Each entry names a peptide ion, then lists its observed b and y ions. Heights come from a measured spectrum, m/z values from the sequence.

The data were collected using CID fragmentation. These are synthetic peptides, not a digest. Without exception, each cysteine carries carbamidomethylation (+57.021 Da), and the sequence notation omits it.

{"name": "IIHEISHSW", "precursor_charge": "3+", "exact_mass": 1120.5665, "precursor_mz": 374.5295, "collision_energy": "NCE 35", "ions": {"205.097": [4, "y1"],"227.175": [2, "b2"],"247.142": [2, "b4(2+)"],"292.129": [8, "y2"],"303.684": [1, "b5(2+)"],"364.234": [5, "b3"],"415.730": [6, "b7(2+)"],"448.206": [15, "y7(2+)"],"459.246": [8, "b8(2+)"],"493.277": [3, "b4"],"504.749": [100, "y8(2+)"],"516.220": [7, "y4"],"629.304": [2, "y5"],"758.347": [3, "y6"]}}

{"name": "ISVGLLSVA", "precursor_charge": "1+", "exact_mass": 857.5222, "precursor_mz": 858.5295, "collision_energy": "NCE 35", "ions": {"357.213": [5, "b4"],"470.297": [32, "b5"],"559.345": [8, "y6"],"583.381": [34, "b6"],"658.413": [16, "y7"],"670.413": [18, "b7"],"769.482": [100, "b8"]}}

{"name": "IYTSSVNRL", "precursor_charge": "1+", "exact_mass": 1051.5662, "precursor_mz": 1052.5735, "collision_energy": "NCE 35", "ions": {"501.314": [2, "y4"],"588.346": [3, "y5"],"651.335": [1, "b6"],"675.378": [3, "y6"],"765.378": [1, "b7"],"776.426": [2, "y7"],"921.479": [20, "b8"],"939.489": [100, "y8"]}}

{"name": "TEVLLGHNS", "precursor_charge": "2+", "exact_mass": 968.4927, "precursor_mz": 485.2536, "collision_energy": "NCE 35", "ions": {"220.093": [3, "y2"],"231.098": [77, "b2"],"330.166": [52, "b3"],"357.152": [10, "y3"],"370.208": [7, "y7(2+)"],"414.173": [100, "y4"],"432.732": [16, "b8(2+)"],"434.730": [2, "y8(2+)"],"443.250": [37, "b4"],"527.257": [60, "y5"],"556.334": [46, "b5"],"613.356": [4, "b6"],"640.341": [71, "y6"],"739.410": [93, "y7"],"750.414": [6, "b7"],"864.457": [2, "b8"]}}

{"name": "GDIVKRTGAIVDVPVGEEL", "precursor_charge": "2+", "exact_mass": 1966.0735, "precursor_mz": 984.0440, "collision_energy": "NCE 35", "ions": {"385.208": [1, "b4"],"447.209": [1, "y4"],"513.303": [1, "b5"],"555.835": [2, "b11(2+)"],"613.349": [3, "b12(2+)"],"643.330": [80, "y6"],"662.883": [3, "b13(2+)"],"669.404": [3, "b6"],"711.409": [6, "b14(2+)"],"742.398": [41, "y7"],"760.943": [10, "b15(2+)"],"770.452": [2, "b7"],"789.454": [3, "b16(2+)"],"791.944": [3, "y15(2+)"],"827.473": [3, "b8"],"841.478": [3, "y16(2+)"],"853.975": [13, "b17(2+)"],"898.510": [29, "b9"],"918.497": [20, "b18(2+)"],"956.494": [5, "y9"],"1011.595": [16, "b10"],"1069.578": [1, "y10"],"1110.663": [20, "b11"],"1225.690": [68, "b12"],"1298.684": [2, "y13"],"1324.758": [100, "b13"],"1454.785": [5, "y14"],"1520.880": [2, "b15"],"1582.880": [2, "y15"]}}

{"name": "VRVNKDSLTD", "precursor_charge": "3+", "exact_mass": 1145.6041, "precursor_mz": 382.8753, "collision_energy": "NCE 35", "ions": {"134.045": [12, "y1"],"235.092": [6, "y2"],"256.177": [2, "b2"],"446.225": [1, "y8(2+)"],"456.767": [22, "b8(2+)"],"469.288": [2, "b4"],"507.291": [100, "b9(2+)"]}}

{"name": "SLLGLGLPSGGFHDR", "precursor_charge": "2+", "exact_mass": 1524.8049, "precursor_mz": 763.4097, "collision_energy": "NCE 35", "ions": {"371.229": [2, "b4"],"427.205": [2, "y3"],"436.704": [2, "y8(2+)"],"484.313": [3, "b5"],"541.334": [5, "b6"],"574.273": [1, "y4"],"578.299": [2, "y11(2+)"],"606.810": [4, "y12(2+)"],"618.840": [2, "b13(2+)"],"631.295": [2, "y5"],"654.419": [11, "b7"],"663.352": [7, "y13(2+)"],"688.316": [3, "y6"],"719.894": [1, "y14(2+)"],"775.348": [2, "y7"],"872.401": [100, "y8"],"985.485": [9, "y9"],"1042.506": [30, "y10"],"1155.591": [2, "y11"],"1212.612": [4, "y12"],"1351.700": [2, "b14"]}}